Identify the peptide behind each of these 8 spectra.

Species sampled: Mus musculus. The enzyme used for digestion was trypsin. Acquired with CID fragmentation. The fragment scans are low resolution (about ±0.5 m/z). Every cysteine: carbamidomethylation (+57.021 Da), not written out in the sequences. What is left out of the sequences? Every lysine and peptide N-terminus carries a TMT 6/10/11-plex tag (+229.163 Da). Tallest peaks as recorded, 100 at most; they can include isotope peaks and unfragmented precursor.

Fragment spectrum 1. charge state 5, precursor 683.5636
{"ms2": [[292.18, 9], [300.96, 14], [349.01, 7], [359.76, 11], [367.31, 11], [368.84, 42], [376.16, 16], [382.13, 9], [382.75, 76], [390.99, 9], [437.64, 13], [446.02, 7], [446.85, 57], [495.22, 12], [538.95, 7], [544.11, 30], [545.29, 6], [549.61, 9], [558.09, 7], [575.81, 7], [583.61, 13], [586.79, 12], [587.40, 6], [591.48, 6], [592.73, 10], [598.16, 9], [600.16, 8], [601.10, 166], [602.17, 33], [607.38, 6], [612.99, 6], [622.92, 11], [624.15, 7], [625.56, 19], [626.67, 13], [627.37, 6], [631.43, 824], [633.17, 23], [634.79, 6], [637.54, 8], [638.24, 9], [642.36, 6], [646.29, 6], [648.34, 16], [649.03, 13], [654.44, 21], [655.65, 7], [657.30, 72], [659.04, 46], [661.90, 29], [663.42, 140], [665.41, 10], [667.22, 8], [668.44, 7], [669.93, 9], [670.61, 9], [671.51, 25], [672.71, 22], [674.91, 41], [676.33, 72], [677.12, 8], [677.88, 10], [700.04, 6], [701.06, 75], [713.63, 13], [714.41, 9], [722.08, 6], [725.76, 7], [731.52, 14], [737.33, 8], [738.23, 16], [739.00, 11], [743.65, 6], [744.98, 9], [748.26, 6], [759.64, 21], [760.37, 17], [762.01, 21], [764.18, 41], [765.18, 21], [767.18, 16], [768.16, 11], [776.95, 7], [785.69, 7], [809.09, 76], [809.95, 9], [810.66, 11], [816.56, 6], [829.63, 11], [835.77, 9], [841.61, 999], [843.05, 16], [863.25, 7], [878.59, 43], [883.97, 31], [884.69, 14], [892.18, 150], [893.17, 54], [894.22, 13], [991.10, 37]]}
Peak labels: 544.11 b4 | 545.29 b4 M+1 | 601.10 b5 | 602.17 b5 M+1 | 663.42 y16^3 | 764.18 b6 | 765.18 b6 M+1 | 841.61 y21^3 | 892.18 b7 | 893.17 b7 M+1
Candidate: GAGEGYQPPNIILDIQPGGNHVIEDSHK (strong, 90%)
PTMs: only the fixed ones
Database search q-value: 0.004
Protein match: Prolyl endopeptidase-like (Prepl, Q8C167)

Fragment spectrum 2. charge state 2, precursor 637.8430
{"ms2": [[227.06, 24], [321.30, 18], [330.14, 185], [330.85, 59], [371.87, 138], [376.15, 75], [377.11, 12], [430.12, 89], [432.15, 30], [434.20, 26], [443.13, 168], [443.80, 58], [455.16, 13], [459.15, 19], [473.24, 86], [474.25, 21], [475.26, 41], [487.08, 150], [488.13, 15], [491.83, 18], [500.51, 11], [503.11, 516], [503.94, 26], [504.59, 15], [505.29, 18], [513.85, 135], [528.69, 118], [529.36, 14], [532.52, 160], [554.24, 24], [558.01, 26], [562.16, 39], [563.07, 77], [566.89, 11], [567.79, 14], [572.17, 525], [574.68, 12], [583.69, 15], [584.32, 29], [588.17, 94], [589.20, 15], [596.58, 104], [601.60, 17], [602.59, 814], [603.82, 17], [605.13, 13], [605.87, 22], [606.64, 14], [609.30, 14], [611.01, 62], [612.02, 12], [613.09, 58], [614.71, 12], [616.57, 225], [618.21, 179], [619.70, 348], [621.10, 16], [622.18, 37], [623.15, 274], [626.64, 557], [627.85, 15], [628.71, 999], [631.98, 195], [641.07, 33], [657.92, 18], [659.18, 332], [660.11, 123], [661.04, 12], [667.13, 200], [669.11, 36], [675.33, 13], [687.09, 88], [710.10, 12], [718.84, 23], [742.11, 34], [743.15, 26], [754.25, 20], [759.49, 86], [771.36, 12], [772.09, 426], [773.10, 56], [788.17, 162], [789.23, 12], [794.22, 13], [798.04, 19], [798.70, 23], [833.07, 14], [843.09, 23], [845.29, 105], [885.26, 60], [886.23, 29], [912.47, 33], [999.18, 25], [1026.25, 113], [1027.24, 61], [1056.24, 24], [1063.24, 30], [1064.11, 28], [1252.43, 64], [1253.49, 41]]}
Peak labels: 430.12 y5 | 432.15 b2 | 475.26 a3 | 487.08 y6 | 488.13 y6 M+1 | 503.11 b3 | 503.94 b3 M+1 | 572.17 a4 | 588.17 y7 | 589.20 y7 M+1 | 628.71 prec-18^2 | 659.18 a5 | 687.09 b5 | 772.09 y9 | 773.10 y9 M+1 | 788.17 b6 | 789.23 b6 M+1 | 845.29 b7
Candidate: TTAPSTGPGGSL (very strong, 99%)
PTMs: only the fixed ones
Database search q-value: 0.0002
Protein match: Mediator of RNA polymerase II transcription subunit 29 (Med29, Q9DB91)

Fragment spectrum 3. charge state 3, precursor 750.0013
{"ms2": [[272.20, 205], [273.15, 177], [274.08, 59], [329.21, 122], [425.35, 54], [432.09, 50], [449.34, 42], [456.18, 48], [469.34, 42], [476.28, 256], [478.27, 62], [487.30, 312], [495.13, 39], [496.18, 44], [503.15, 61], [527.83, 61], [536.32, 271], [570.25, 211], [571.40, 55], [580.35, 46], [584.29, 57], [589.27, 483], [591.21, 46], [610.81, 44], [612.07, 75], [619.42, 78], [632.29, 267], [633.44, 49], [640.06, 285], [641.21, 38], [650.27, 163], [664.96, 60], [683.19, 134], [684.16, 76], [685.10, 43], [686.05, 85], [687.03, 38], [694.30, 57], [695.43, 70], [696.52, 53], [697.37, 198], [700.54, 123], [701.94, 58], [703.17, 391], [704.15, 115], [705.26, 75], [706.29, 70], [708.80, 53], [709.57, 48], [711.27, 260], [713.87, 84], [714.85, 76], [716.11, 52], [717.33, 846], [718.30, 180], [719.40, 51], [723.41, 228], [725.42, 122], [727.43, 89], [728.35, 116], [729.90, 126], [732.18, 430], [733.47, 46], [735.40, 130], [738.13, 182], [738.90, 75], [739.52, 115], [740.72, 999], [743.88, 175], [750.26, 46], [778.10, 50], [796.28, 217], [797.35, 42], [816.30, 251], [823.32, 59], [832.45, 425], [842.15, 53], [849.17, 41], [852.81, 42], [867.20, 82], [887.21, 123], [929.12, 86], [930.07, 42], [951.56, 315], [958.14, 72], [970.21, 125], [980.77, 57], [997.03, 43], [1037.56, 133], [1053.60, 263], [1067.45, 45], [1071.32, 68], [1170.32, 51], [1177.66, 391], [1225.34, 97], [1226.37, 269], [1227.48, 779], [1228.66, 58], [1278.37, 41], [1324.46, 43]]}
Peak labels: 425.35 y3 | 476.28 y8^2 | 478.27 y4-18 | 487.30 b3-98 | 496.18 y4 | 584.29 b4-98 | 589.27 y10^2 | 640.06 y11^2 | 717.33 prec-98^3 | 739.52 y6 | 832.45 y14^2 | 951.56 y8 | 970.21 b6 | 1037.56 b16^2 | 1071.32 b7 | 1177.66 y10
Candidate: STS(+79.97)PCQTPEPDNEAHIR (strong, 85%); or ST(+79.97)SPCQTPEPDNEAHIR (very weak, 10%); or S(+79.97)TSPCQTPEPDNEAHIR (very weak, 5%)
PTMs: phosphorylation on S3
Protein match: Ubiquitin carboxyl-terminal hydrolase 20 (Usp20, Q8C6M1)

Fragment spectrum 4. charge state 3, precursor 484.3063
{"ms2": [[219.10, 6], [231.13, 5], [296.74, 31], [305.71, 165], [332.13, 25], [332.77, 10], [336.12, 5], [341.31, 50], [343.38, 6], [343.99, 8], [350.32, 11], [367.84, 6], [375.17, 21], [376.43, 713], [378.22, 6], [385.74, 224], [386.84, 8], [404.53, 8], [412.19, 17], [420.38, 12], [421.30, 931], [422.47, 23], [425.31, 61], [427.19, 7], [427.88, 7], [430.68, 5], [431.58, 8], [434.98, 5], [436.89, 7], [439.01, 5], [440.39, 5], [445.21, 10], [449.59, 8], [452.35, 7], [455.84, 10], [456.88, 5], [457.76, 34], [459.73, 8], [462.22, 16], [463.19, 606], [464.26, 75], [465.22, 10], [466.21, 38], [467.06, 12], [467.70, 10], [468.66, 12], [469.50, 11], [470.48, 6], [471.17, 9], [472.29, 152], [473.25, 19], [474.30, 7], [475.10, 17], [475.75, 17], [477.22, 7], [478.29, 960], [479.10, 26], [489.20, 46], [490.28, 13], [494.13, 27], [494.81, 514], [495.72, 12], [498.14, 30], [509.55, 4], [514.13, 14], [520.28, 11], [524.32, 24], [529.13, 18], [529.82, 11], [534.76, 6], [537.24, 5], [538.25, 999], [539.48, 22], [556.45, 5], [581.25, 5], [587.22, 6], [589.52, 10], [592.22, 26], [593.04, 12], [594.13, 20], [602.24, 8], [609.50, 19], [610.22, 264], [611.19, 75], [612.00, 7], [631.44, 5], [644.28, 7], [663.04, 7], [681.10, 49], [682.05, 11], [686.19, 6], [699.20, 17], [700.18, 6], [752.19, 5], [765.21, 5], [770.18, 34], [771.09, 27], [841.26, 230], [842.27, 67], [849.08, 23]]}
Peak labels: 305.71 y3^2 | 385.74 b6^2 | 421.30 b7^2 | 463.19 y2 | 464.26 y2 M+1 | 478.29 prec-18^3 | 494.81 b8^2 | 538.25 b9^2 | 592.22 y3-18 | 593.04 y3-18 M+1 | 610.22 y3 | 611.19 y3 M+1 | 681.10 y4 | 682.05 y4 M+1 | 770.18 b6 | 841.26 b7 | 842.27 b7 M+1
Candidate: VVLGTAAFSK (very strong, 99%)
PTMs: only the fixed ones
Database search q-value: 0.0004
Protein match: Tripartite motif-containing protein 67 (Trim67, Q505D9)

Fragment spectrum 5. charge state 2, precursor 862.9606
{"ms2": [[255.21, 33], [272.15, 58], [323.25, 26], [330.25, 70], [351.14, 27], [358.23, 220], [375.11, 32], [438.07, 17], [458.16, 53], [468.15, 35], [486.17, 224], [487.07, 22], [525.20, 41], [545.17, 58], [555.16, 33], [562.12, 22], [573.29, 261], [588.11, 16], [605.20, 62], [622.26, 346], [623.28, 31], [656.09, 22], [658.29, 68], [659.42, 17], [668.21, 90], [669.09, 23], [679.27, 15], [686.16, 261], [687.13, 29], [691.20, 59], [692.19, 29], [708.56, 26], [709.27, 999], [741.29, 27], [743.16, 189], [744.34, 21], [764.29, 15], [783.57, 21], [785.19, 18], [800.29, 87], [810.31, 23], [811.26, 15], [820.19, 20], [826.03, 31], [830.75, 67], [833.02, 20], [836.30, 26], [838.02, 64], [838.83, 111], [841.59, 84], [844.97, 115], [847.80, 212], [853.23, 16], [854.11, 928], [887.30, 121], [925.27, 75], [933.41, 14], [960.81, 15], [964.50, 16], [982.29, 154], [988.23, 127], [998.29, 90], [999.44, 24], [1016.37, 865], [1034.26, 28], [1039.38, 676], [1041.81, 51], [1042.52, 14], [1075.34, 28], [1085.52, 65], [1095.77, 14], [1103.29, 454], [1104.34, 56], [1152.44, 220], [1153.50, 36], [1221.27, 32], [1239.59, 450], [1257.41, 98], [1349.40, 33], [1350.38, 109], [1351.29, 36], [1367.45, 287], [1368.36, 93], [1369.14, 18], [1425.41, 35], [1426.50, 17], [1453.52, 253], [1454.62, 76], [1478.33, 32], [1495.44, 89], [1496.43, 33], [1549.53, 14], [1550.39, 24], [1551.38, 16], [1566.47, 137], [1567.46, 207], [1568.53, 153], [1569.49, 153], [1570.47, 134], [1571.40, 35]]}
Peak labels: 272.15 y2 | 330.25 a1 | 358.23 b1 | 458.16 a2 | 486.17 b2 | 487.07 b2 M+1 | 525.20 y5 | 545.17 a3 | 555.16 b3-18 | 573.29 b3 | 605.20 y6-17 | 622.26 y6 | 623.28 y6 M+1 | 658.29 a4 | 668.21 b4-18 | 686.16 b4 | 687.13 b4 M+1 | 691.20 y7-18 | 709.27 y7 | 743.16 b5 | 744.34 b5 M+1 | 800.29 b6 | 820.19 y8-18 | 854.11 prec-18^2 | 887.30 b7 | 925.27 y9 | 982.29 y10 | 998.29 b8-18 | 1016.37 b8 | 1039.38 y11 | 1085.52 b9-18 | 1103.29 b9 | 1104.34 b9 M+1 | 1152.44 y12 | 1153.50 y12 M+1 | 1239.59 y13 | 1257.41 b11 | 1349.40 y14-18 | 1350.38 y14-17 | 1351.29 y14-17 M+1 | 1367.45 y14 | 1368.36 y14 M+1 | 1453.52 b13 | 1454.62 b13 M+1
Candidate: QQSLGGSESPGPVPR (very strong, 99%)
PTMs: only the fixed ones
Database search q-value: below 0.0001
Protein match: FHF complex subunit HOOK-interacting protein 1B (Fhip1b, Q3U2I3)

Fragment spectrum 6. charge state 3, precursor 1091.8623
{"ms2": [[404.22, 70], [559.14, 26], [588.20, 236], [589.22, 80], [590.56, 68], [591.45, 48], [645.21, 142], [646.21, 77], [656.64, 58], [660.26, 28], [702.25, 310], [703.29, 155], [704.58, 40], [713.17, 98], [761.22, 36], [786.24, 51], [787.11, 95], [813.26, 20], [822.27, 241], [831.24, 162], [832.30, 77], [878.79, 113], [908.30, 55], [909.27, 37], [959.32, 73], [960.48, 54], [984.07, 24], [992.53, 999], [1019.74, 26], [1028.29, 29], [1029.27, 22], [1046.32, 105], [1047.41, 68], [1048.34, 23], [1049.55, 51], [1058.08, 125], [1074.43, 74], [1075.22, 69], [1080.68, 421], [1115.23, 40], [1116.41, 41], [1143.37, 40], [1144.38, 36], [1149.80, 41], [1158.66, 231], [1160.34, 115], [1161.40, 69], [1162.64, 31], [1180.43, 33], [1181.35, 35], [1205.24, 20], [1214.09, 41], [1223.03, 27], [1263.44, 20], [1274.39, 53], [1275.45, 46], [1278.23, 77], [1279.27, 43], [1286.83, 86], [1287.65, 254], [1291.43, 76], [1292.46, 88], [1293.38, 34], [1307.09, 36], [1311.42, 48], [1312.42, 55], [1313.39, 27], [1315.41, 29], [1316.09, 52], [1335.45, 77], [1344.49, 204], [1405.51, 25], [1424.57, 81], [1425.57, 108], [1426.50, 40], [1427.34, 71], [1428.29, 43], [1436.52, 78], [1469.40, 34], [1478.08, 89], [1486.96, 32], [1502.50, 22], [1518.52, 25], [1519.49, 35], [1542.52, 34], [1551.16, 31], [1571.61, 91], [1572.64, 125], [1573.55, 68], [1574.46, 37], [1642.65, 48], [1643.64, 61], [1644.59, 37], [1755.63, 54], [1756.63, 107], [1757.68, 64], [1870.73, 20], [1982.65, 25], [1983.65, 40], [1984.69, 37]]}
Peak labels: 404.22 y3 | 559.14 b3 | 588.20 y5 | 589.22 y5 M+1 | 645.21 y6 | 660.26 b4 | 702.25 y7 | 703.29 y7 M+1 | 761.22 b5 | 813.26 y8-18 | 822.27 b13^2 | 831.24 y8 | 832.30 y8 M+1 | 878.79 b14^2 | 908.30 b6 | 909.27 b6 M+1 | 959.32 y9 | 960.48 y9 M+1 | 1046.32 y10 | 1143.37 y11-17 | 1144.38 y11-17 M+1 | 1160.34 y11 | 1161.40 y11 M+1 | 1180.43 b9 | 1274.39 y12-17 | 1275.45 y12-17 M+1 | 1286.83 b21^2 | 1291.43 y12 | 1311.42 b10 | 1424.57 b11 | 1518.52 y14 | 1571.61 b12 | 1642.65 b13
Candidate: EEATTFSNAMLFALNIMNSQEGGPSTQR (very strong, 99%)
PTMs: only the fixed ones
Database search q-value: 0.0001
Protein match: Ena/VASP-like protein (Evl, P70429)

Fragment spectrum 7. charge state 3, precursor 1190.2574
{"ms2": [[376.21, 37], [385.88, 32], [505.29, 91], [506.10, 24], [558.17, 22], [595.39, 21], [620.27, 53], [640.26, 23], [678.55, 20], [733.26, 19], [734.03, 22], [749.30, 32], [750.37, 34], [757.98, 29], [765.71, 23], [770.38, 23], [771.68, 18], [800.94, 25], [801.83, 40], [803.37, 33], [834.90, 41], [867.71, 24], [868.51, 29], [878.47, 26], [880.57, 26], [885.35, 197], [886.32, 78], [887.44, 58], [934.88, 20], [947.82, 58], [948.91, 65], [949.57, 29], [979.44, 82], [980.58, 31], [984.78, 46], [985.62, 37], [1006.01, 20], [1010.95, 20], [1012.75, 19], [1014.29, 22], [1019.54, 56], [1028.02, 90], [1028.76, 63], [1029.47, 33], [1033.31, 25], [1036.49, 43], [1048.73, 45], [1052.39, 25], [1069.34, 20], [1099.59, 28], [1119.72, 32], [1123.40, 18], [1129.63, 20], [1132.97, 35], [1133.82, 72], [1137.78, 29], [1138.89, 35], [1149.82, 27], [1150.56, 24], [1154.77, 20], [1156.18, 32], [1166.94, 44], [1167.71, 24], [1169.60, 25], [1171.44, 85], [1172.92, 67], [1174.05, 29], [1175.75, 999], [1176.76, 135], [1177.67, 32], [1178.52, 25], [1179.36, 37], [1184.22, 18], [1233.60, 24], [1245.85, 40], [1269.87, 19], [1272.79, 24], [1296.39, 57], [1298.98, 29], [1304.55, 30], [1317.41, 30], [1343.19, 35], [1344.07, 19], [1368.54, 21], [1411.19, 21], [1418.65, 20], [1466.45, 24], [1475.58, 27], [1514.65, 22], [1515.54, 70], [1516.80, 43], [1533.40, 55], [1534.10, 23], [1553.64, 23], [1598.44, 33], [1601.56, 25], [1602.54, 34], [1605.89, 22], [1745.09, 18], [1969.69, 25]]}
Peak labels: 376.21 y1 | 505.29 y2 | 506.10 y2 M+1 | 620.27 y3 | 749.30 y4 | 770.38 b5 | 878.47 y5 | 885.35 b6 | 886.32 b6 M+1 | 948.91 b16^2 | 979.44 y6 | 980.58 y6 M+1 | 1028.02 b18^2 | 1052.39 y17^2 | 1171.44 y8-18 | 1304.55 y9
Candidate: RGDVLDYSSSGVSTNEASPLDPITEEDEK (very strong, 99%)
PTMs: only the fixed ones
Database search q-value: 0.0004

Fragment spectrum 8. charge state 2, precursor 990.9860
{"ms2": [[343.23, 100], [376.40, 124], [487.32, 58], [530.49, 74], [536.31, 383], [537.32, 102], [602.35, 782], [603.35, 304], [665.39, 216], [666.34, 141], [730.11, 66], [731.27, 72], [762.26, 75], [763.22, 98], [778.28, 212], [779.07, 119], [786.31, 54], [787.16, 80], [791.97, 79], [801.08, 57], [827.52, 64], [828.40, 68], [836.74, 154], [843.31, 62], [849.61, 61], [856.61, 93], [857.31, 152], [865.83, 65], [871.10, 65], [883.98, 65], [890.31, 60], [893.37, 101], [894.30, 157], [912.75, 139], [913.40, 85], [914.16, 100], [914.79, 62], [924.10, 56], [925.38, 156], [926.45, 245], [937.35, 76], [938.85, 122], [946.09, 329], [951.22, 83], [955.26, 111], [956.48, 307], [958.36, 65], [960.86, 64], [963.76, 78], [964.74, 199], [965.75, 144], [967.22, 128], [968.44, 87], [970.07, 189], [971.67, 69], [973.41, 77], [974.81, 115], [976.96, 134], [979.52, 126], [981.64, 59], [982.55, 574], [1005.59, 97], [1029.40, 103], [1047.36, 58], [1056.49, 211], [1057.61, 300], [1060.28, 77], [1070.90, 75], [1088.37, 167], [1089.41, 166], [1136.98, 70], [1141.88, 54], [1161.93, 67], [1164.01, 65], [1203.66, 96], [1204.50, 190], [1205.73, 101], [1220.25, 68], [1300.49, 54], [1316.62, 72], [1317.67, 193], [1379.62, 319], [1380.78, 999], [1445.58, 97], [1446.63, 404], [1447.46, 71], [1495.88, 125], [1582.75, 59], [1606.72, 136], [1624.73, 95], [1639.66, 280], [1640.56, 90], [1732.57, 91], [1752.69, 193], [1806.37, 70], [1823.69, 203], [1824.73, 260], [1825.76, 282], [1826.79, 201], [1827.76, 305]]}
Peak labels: 343.23 b1 | 376.40 y1 | 487.32 b3 | 536.31 y2 | 537.32 y2 M+1 | 602.35 b4 | 603.35 b4 M+1 | 665.39 y3 | 762.26 b5 | 893.37 b6 | 925.38 y5 | 1056.49 b7 | 1203.66 b8 | 1316.62 b9 | 1379.62 y8 | 1445.58 b10
Candidate: LGSDCMYFLECK (very strong, 99%)
PTMs: only the fixed ones
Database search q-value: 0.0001
Protein match: E3 ubiquitin-protein ligase RNF14 (Rnf14, Q9JI90)